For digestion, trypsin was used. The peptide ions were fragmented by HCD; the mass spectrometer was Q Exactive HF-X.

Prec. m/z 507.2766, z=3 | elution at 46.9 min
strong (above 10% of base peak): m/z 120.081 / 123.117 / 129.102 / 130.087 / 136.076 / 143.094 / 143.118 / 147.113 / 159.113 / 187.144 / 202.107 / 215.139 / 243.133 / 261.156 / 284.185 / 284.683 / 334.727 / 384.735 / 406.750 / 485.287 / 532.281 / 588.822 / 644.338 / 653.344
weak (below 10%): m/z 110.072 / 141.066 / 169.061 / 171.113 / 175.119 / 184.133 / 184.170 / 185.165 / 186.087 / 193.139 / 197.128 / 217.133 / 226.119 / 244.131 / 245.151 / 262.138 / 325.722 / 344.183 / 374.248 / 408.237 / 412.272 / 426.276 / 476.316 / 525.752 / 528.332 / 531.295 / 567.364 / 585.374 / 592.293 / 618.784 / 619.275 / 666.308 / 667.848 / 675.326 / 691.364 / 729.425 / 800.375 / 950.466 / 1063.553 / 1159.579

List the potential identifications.
TLEILQRPGSYDK
How sure: confident

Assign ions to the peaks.
147.11 y1 +K, 262.14 y2 +D, 666.31 y6, 950.47 y8 +QR, 1063.55 y9 +L, 532.28 y9++, 588.82 y10++ +I, 653.34 y11++ +E, 215.14 b2 +TL, 344.18 b3 +E, 129.10 y1-H2O, 130.09 y1-NH3, 244.13 y2-H2O, 644.34 y11-H2O++, 197.13 b2-H2O, 187.14 a2, 136.08 immonium Y